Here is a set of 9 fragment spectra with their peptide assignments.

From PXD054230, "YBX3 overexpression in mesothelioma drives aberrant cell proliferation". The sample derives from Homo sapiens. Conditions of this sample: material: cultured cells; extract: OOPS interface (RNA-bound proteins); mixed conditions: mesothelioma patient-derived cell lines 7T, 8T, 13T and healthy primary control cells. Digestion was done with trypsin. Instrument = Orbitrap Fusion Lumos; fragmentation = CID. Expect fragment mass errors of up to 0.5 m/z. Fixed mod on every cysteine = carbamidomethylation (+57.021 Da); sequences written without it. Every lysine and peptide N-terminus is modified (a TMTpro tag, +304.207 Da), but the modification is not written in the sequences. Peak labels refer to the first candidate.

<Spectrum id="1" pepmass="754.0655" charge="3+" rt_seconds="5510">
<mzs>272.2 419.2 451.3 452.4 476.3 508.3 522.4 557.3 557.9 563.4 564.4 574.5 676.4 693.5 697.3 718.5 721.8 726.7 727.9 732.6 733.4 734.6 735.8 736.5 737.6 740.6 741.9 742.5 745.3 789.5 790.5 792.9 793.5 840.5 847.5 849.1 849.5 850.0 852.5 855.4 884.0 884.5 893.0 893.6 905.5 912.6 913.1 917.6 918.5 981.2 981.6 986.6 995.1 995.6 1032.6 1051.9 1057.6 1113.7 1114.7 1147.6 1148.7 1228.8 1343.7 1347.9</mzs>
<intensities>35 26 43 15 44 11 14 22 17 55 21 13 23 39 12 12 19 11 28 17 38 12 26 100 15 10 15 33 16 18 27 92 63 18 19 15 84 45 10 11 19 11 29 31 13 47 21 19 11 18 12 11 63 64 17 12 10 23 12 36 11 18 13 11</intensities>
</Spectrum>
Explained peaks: 272.2 = y2 +PR, 419.2 = y3 +F, 476.3 = y4 +G, 563.4 = y5 +S, 676.4 = y6 +L, 789.5 = y7 +L, 917.6 = y8 +Q, 1113.7 = y10 +PV, 557.3 = y10 2+, 1228.8 = y11 +D, 733.4 = b4, 790.5 = b5 +G, 847.5 = b6 +G, 1032.6 = b8 +GQ, 1147.6 = b9 +D, 574.5 = b9 2+, 1343.7 = b11 +PV, 736.5 = b12 2+ +Q, 792.9 = b13 2+ +L, 849.5 = b14 2+ +L, 893.0 = b15 2+ +S, 995.1 = b17 2+ +GF, 840.5 = b14-H2O 2+, 884.0 = b15-H2O 2+, 912.6 = b16-H2O 2+, 564.4 = y5 isotope, 734.6 = b4 isotope, 918.5 = y8 isotope, 1114.7 = y10 isotope, 1148.7 = b9 isotope
Suggested sequence: GEELGGGQDPVQLLSGFPR
Chance of being right: 0.99
Lower-ranked matches: nothing close
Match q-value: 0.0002

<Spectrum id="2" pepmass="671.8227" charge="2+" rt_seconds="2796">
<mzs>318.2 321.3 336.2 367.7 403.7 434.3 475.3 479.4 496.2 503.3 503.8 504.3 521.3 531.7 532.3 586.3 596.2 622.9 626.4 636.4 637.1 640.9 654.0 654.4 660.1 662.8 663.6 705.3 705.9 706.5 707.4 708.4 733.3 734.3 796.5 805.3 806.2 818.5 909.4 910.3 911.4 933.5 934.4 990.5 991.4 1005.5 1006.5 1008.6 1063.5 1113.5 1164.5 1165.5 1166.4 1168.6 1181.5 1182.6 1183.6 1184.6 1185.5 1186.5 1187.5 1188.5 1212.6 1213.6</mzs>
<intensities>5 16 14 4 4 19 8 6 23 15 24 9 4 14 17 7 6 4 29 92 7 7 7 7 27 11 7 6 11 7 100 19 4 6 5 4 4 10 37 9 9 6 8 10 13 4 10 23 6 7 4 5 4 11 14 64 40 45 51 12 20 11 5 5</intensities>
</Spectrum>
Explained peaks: 707.4 = y5, 909.4 = y7 +SD, 521.3 = b2 +ES, 636.4 = b3 +D, 796.5 = b4 +C, 1008.6 = b6 +LV, 1168.6 = b7 +C, 318.2 = y2-NH3, 805.3 = y6-NH3, 503.3 = b2-H2O, 990.5 = b6-H2O, 434.3 = y3 or b1, 662.8 = parent-H2O 2+, 708.4 = y5 isotope, 910.3 = y7 isotope
Suggested sequence: ESDCLVCR
Chance of being right: 0.99
Lower-ranked matches: nothing close
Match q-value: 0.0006

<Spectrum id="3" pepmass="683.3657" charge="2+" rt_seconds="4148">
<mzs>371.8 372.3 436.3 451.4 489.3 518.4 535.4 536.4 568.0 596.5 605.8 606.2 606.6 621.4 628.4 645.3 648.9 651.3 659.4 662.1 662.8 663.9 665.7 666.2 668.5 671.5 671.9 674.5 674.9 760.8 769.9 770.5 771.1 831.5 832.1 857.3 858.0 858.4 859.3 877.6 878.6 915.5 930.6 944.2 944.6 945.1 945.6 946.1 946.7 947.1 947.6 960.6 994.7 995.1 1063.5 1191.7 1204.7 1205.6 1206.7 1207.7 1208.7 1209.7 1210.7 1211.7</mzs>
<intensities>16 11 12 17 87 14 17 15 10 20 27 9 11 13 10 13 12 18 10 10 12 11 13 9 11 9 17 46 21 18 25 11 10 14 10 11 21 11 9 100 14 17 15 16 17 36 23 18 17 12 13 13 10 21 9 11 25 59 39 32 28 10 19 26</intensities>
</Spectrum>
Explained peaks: 489.3 = y3 +WQR, 831.5 = y6 +LND, 930.6 = y7 +V, 436.3 = b1 +M, 535.4 = b2 +V, 877.6 = b5 +LND, 1063.5 = b6 +W, 1191.7 = b7 +Q, 674.5 = parent-H2O 2+, 878.6 = b5 isotope
Suggested sequence: MVLNDWQR
Chance of being right: 0.95
Lower-ranked matches: nothing close
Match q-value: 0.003

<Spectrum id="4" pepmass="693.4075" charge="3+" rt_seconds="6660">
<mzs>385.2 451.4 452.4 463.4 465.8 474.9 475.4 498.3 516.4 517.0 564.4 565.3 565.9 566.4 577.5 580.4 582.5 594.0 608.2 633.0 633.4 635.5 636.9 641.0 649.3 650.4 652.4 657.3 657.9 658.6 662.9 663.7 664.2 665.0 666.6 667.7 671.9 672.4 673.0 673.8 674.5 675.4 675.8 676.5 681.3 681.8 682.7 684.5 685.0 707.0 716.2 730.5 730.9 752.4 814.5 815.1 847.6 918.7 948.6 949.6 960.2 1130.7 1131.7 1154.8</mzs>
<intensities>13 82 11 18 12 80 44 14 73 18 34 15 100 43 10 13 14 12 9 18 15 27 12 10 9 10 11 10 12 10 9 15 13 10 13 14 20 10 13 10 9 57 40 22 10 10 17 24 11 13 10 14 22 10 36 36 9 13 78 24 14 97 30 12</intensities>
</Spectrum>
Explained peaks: 451.4 = y1 +K, 564.4 = y2 +L, 948.6 = y6, 474.9 = y6 2+, 633.4 = b3 +WAA, 516.4 = b7 2+, 1130.7 = b8 +V, 565.9 = b8 2+, 814.5 = b13 2+, 657.9 = b10 2+ or y10-H2O 2+, 452.4 = y1 isotope, 565.3 = y2 isotope, 949.6 = y6 isotope, 1131.7 = b8 isotope
Suggested sequence: WAALGDLVPSAELK
Chance of being right: 0.90
Lower-ranked matches: nothing close
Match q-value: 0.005

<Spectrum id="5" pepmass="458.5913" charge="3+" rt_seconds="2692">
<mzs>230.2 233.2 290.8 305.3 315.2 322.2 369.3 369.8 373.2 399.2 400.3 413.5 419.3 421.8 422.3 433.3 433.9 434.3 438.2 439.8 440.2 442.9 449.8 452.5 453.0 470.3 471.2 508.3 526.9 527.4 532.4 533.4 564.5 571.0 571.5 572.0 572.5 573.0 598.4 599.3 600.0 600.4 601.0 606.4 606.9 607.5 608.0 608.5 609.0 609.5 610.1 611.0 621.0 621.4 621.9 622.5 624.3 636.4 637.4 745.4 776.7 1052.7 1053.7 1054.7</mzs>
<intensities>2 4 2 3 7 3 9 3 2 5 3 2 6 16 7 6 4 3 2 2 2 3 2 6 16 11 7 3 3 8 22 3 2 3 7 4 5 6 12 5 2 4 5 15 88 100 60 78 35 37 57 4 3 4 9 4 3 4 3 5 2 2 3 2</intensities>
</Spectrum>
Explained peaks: 399.2 = y3 +HSR, 470.3 = y4 +A, 598.4 = y5 +Q, 745.4 = y6 +F, 421.8 = y7 2+ +P, 419.3 = b1 +N, 532.4 = b2 +I, 776.7 = b4 +PF, 533.4 = b2 isotope, 599.3 = y5 isotope
Suggested sequence: NIPFQAHSR
Chance of being right: 0.90
Lower-ranked matches: nothing close
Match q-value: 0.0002

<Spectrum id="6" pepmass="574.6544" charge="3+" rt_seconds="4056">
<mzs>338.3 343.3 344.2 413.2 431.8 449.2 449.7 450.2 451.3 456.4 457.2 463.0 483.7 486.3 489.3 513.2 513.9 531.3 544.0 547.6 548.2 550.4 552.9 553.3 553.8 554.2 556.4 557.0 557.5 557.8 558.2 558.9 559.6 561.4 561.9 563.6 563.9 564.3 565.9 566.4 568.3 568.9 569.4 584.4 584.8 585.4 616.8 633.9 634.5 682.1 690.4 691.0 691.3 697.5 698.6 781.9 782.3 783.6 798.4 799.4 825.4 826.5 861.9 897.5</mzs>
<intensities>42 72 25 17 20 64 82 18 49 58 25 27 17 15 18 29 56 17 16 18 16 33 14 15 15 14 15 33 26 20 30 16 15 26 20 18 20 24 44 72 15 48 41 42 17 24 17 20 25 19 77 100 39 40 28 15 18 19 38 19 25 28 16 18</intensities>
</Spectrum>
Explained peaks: 343.3 = y3 +PAR, 456.4 = y4 +L, 584.4 = y5 +Q, 697.5 = y6 +L, 413.2 = y7 2+ +Q, 463.0 = y8 2+ +V, 798.4 = b4, 897.5 = b5 +V, 513.2 = b6 2+ +Q, 633.9 = b8 2+ +LQ, 690.4 = b9 2+ +L, 566.4 = y5-H2O, 568.9 = parent-H2O 3+, 799.4 = b4 isotope
Suggested sequence: ESYNVQLQLPAR
Chance of being right: 0.99
Lower-ranked matches: nothing close
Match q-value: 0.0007

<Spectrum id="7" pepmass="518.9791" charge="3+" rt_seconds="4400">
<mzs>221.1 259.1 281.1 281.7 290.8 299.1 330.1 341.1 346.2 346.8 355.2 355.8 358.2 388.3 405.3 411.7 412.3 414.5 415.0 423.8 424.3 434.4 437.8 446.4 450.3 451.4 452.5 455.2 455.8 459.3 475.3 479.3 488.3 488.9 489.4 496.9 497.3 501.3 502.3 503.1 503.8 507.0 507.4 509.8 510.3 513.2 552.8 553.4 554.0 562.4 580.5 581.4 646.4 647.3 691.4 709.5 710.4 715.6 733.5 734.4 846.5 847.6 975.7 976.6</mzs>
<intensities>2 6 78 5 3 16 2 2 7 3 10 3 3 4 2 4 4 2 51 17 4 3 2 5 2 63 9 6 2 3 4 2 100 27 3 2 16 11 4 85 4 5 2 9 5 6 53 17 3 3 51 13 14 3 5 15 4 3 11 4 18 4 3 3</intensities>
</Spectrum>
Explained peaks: 451.4 = y1 +K, 580.5 = y2 +E, 709.5 = y3 +E, 355.2 = y3 2+, 411.7 = y4 2+ +L, 646.4 = b3 +EVL, 733.5 = b4 +S, 846.5 = b5 +L, 423.8 = b5 2+, 975.7 = b6 +E, 488.3 = b6 2+, 552.8 = b7 2+ +E, 562.4 = y2-H2O, 415.0 = b5-H2O 2+, 452.5 = y1 isotope, 581.4 = y2 isotope, 647.3 = b3 isotope, 710.4 = y3 isotope, 734.4 = b4 isotope, 847.6 = b5 isotope
Suggested sequence: EVLSLEEK
Chance of being right: 0.99
Lower-ranked matches: nothing close
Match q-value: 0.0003

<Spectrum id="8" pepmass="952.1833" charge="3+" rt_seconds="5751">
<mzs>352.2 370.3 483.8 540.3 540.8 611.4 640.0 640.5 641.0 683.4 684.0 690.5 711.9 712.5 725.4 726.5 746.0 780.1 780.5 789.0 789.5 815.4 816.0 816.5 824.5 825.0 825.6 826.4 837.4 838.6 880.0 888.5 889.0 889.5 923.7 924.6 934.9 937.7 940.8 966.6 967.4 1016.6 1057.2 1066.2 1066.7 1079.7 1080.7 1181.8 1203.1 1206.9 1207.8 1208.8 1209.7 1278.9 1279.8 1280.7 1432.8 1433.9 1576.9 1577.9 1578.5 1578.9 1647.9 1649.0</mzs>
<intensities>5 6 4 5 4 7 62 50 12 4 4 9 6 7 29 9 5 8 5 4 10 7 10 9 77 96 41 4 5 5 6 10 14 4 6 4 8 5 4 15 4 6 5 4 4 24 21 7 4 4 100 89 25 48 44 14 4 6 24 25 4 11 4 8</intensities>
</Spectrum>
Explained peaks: 611.4 = y2 +CK, 725.4 = y3 +N, 824.5 = y4 +V, 937.7 = y5 +L, 1181.8 = y7 +PF, 1278.9 = y8 +P, 640.0 = y8 2+, 683.4 = y9 2+ +S, 711.9 = y10 2+ +G, 1647.9 = y12 +PQ, 888.5 = y13 2+ +Q, 690.5 = b4, 966.6 = b6 +FE, 1079.7 = b7 +I, 1207.8 = b8 +Q, 1432.8 = b10 +PQ, 1576.9 = b12 +GS, 789.0 = b12 2+, 1066.7 = y6-H2O, 780.1 = b12-H2O 2+, 726.5 = y3 isotope, 1208.8 = b8 isotope, 1279.8 = y8 isotope, 1577.9 = b12 isotope
Suggested sequence: QSGLFEIQPQGSPPFLVNCK
Chance of being right: 0.99
Lower-ranked matches: nothing close
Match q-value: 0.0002

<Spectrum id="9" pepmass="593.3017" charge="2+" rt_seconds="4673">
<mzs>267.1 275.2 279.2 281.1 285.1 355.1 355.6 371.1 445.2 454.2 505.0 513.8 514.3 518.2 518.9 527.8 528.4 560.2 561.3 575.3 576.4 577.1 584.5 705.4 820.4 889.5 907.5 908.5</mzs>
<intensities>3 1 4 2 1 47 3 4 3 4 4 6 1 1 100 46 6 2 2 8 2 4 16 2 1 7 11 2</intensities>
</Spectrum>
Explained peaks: 279.2 = y2 +FL, 705.4 = b4, 820.4 = b5 +D, 907.5 = b6 +S, 889.5 = b6-H2O, 584.5 = parent-H2O 2+, 908.5 = b6 isotope
Suggested sequence: AEAEDSFL
Chance of being right: 0.90
Lower-ranked matches: nothing close
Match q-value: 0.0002